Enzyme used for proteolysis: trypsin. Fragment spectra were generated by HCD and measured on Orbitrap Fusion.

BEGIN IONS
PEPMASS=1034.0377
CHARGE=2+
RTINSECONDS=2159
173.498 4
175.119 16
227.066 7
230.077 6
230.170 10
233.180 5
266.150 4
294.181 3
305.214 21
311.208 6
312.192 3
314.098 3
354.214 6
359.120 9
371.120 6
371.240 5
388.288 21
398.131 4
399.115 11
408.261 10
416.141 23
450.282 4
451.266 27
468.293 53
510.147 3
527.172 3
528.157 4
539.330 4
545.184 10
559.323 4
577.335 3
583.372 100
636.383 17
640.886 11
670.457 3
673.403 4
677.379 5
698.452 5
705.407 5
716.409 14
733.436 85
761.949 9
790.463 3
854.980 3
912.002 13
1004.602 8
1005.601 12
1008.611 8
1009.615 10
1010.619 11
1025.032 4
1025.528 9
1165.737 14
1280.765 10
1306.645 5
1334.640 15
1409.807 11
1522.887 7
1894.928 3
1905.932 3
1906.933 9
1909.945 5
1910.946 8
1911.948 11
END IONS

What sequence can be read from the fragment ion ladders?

A precursor at m/z 1034.0377 with charge 2+ means a neutral mass of 2066.061 Da.

y series, read from the C-terminus, beginning at water plus a proton (19.018):
y1 175.119: +156.101 = R
y3 371.240: +196.121 = a gap (could be P + V, in either order)
y4 468.293: +97.053 = P
y5 539.330: +71.037 = A
y6 636.383: +97.053 = P
y7 733.436: +97.053 = P
y8 1165.737: +432.301 = K(+304.21)
y9 1280.765: +115.028 = D
y10 1409.807: +129.042 = E
y11 1522.887: +113.080 = L/I
Taking the last y ion from MH+ leaves 544.18 = a gap, not read here

The b ladder begins at 1.007 (a proton) and is read from the N-terminus:
b(n) 359.120: +358.113 = a gap, not read here
b(n) 416.141: +57.021 = G
b(n) 545.184: +129.043 = E
b(n) 1334.640: +789.456 = a gap, not read here

The steps fix (358.113 Da)GELEDK[TMTpro]PPAP(196.121 Da)R, where a mass stands for residues that they leave open. Each L may be isoleucine.

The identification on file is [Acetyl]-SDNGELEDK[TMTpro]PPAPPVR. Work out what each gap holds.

- [Acetyl]-SDN: calculated 358.112, observed 358.113
- PV: calculated 196.121, observed 196.121
Total: 2066.060 Da calculated, 2066.061 Da from the precursor.

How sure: confident, 99%
Fragment matches:
y1+: 175.119
b2-H2O+: 227.066
int(DN): 230.077
int(PPA): 266.150
int(PPV): 294.181
intact tag: 305.214
y3-NH3+: 354.214
b3+: 359.120
y3+: 371.240
b4-H2O+: 398.131
b4-NH3+: 399.115
b4+: 416.141
y4-H2O+: 450.282
y4-NH3+: 451.266
y4+: 468.293
b5-H2O+: 527.172
b5-NH3+: 528.157
y5+: 539.330
b5+: 545.184
int(PPAPPV): 559.323
y8++: 583.372
y6+: 636.383
y9++: 640.886
int(EDK[TMTpro]): 677.379
int(K[TMTpro]PPA): 698.452
y10++: 705.407
y7-NH3+: 716.409
y7+: 733.436
y11++: 761.949
int(LEDK[TMTpro]): 790.463
y13++: 854.980
y14++: 912.002
prec-H2O++: 1025.032
prec-NH3++: 1025.528
y8+: 1165.737
y9+: 1280.765
a9+: 1306.645
b9+: 1334.640
y10+: 1409.807
y11+: 1522.887